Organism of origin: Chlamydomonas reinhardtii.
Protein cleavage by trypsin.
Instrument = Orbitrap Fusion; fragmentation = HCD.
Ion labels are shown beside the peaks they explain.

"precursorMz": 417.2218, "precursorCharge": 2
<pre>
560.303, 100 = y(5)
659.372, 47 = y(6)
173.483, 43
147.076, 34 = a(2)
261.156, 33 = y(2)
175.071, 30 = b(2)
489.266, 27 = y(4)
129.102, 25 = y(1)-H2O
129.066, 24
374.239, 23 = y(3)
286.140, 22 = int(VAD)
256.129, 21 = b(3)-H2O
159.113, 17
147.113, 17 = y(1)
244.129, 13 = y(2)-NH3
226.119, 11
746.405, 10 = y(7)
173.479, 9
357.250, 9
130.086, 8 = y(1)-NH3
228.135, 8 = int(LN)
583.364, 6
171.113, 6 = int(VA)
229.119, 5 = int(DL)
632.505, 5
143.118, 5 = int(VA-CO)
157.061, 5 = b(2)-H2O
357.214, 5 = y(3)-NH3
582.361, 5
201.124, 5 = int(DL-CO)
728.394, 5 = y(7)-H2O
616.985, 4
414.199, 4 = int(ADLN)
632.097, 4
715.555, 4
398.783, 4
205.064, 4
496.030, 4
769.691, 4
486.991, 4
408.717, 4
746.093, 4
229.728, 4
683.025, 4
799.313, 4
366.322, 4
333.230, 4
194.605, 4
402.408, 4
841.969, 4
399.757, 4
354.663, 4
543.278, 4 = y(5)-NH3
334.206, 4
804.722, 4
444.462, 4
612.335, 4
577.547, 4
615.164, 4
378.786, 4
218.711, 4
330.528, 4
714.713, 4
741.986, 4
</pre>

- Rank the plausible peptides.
  * SSVADLNK (secure)

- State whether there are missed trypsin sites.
  None present.

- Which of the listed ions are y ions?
  y1, y2, y3, y4, y5, y6 and y7.